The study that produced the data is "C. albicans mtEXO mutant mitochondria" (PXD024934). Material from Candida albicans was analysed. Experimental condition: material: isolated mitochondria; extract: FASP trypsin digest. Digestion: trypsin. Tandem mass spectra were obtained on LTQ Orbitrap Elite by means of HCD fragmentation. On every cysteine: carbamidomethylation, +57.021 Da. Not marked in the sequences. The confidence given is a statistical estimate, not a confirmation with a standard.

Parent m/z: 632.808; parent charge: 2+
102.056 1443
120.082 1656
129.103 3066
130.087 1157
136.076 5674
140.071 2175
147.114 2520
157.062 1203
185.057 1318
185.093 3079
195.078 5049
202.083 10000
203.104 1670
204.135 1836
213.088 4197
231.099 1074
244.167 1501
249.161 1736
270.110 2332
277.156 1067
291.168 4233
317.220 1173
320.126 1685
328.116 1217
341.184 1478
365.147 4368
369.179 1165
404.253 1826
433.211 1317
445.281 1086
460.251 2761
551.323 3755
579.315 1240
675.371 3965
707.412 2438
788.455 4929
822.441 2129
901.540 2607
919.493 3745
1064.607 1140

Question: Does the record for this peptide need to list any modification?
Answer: No reportable modification.

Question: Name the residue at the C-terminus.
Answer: Lysine, symbol K.

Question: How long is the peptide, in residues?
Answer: Peptide length = 12 residues.

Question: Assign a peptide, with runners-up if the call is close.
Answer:
1) ETDPDGVFLSGK: confident, 99%

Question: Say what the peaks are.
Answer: 102.056: a1 | 120.082: imm(F) | 129.103: y1-H2O | 130.087: y1-NH3 | 147.114: y1 | 203.104: a2 | 204.135: y2 | 213.088: b2-H2O | 231.099: b2 | 270.110: int. PDG | 291.168: y3 | 328.116: b3-H2O | 369.179: int. PDGV | 404.253: y4 | 460.251: y9²⁺ | 551.323: y5 | 707.412: y7 | 822.441: y8 | 919.493: y9
Likely also present: SNYLITEQGIK [z=2] - 202.083: b2 | 317.220: y3 | 365.147: b3 | 445.281: y4 | 675.371: y6 | 788.455: y7 | 901.540: y8 | 1064.607: y9